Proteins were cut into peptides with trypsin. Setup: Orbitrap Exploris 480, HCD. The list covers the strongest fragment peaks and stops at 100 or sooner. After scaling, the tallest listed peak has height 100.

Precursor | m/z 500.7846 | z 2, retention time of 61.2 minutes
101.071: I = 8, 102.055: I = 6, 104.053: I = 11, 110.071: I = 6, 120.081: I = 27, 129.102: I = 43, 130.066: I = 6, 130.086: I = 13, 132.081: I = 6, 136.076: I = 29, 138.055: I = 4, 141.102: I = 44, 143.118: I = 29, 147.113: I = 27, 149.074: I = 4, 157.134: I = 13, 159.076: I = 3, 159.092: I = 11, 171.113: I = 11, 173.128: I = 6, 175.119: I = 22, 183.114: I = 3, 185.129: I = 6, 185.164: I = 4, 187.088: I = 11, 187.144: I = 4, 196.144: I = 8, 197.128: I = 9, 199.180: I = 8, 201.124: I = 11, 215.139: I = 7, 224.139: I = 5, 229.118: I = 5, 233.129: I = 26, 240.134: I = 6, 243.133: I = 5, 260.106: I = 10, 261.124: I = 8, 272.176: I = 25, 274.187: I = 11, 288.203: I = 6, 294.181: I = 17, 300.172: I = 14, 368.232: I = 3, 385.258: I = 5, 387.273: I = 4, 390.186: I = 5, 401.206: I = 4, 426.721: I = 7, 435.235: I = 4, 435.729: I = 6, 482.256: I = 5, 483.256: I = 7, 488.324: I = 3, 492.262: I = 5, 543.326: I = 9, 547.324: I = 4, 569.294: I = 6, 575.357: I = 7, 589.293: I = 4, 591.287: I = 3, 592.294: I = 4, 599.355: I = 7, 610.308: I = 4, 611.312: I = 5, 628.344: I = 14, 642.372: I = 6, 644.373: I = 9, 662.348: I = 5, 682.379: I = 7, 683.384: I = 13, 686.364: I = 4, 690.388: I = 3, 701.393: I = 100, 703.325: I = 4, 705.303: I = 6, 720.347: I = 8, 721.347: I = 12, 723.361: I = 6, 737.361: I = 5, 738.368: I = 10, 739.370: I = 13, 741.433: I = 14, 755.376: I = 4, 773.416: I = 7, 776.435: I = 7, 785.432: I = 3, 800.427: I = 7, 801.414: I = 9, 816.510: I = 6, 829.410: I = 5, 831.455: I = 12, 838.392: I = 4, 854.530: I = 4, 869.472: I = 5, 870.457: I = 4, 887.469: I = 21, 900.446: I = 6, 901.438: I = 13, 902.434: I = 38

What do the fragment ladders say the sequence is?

Neutral precursor mass: 999.555 Da, from m/z 500.7846 at charge 2+.

y series read C-terminus first; origin at water plus a proton (19.018):
y1 175.119: +156.101 = R
y2 288.203: +113.084 = L/I
y3 385.258: +97.055 = P
y5 543.326: +158.068 = a mass that would fit A + S, or G + T
y6 644.373: +101.047 = T
y7 701.393: +57.020 = G
y8 887.469: +186.076 = W
Step from the final y ion to the whole peptide (MH+): 113.09 = L/I

Putting the steps together: LWGT(158.068 Da)PLR. This is not a full sequence. Mass does not tell L from I, so L stands for either.

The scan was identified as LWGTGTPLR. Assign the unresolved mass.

158.068 = GT (calculated 158.069)
The peptide's calculated mass is 999.550 Da.

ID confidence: 0.99
Fragment annotation: imm(W) at 159.09; y1 at 175.12; a2 at 272.18; y2 at 288.20; b2 at 300.17; y3-NH3 at 368.23; y3 at 385.26; y8-H2O++ at 435.24; y8-NH3++ at 435.73; y5 at 543.33; y6 at 644.37; y7-H2O at 683.38; y7 at 701.39; y8-H2O at 869.47; y8-NH3 at 870.46; y8 at 887.47